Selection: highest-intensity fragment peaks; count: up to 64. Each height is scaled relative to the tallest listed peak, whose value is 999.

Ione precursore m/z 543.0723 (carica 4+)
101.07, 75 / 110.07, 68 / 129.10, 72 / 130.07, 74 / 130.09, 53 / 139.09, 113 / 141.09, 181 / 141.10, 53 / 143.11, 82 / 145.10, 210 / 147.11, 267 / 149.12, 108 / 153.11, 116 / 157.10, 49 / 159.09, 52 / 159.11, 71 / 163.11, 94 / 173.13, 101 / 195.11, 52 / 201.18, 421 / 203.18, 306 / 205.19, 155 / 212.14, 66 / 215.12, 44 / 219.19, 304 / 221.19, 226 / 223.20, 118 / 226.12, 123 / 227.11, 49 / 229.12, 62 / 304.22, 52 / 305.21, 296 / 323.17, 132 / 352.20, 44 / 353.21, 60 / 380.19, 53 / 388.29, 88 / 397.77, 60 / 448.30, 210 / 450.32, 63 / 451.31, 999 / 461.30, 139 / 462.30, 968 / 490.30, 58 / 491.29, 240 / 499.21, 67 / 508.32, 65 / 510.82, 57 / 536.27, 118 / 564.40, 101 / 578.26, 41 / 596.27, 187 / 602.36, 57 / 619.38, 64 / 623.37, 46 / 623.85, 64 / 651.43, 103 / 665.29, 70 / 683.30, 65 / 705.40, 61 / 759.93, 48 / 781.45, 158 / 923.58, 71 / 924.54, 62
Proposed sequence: [+304.2054]-WK[+304.2054]PPQGTDSIK[+304.2054] - 0.99
Calculated monoisotopic mass: 2168.2722 Da
Precursor mass error: -5.6 ppm
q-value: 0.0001
Measured neutral mass: 2168.260 Da
Order not fixed by the main ion series: P4-Q5, G6-D8
Identified fragments: 451.31 y1 | 462.30 b2++ | 305.21 tag ion | 491.29 b1 | 651.43 y3 | 564.40 y2 | 101.07 imm. Q | 923.58 b2 | 499.21 int PQGTD | 623.85 y9++ | 924.54 y6 | 510.82 b3++ | 380.19 int PPQG | 159.09 imm. W | 759.93 b8++ | 623.37 b5++

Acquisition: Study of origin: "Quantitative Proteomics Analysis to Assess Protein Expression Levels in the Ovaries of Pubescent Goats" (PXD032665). The sample was sourced from Capra hircus. Recorded for this sample: strain: Anhui white goat; material: ovary; itraq mix: prepubertal and pubertal ovaries. Proteins were proteolysed with trypsin. The peptides were measured on Q Exactive HF.